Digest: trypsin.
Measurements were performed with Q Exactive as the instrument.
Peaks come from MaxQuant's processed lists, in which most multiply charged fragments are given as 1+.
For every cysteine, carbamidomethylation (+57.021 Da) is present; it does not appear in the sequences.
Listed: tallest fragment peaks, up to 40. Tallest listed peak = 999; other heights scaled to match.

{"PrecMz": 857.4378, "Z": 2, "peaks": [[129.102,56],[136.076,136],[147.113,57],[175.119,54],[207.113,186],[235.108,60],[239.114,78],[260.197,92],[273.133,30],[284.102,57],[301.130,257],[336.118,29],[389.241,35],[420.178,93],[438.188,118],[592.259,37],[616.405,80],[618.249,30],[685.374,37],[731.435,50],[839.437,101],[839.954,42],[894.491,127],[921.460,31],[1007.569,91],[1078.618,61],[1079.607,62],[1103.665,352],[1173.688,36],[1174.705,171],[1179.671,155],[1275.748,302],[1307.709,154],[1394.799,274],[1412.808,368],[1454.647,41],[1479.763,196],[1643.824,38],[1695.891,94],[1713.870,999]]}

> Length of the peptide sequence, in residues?
16 residues long.

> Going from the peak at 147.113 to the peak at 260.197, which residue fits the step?
The residue mass of leucine or isoleucine (L/I) is 113.084, which matches the gap of 113.084.

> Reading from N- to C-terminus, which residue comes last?
Lysine, written K.

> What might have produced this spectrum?
  AYGDGATALYDKVEIK [0.99]

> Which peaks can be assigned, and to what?
y1 at 147.113 | y2 at 260.197 | y3 at 389.241 | y5 at 616.405 | y6 at 731.435 | y7 at 894.491 | y8 at 1007.569 | y9 at 1078.618 | y10 at 1179.671 | y12 at 1307.709 | y14 at 1479.763 | b2 at 235.108 | y1-H2O at 129.102 | b7-H2O at 618.249 | a2 at 207.113 | p at 1713.870 | internal YGD at 336.118 | Imm-Y at 136.076

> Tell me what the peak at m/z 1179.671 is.
The signal at m/z 1179.671 corresponds to y10, namely the last 10 residues (TALYDKVEIK), charge 1+.

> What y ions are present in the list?
y1, y2, y3, y5, y6, y7, y8, y9, y10, y12 and y14.

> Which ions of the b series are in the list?
b2.

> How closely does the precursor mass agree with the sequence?
With a calculated m/z of 857.4383, the error comes to -0.6 ppm.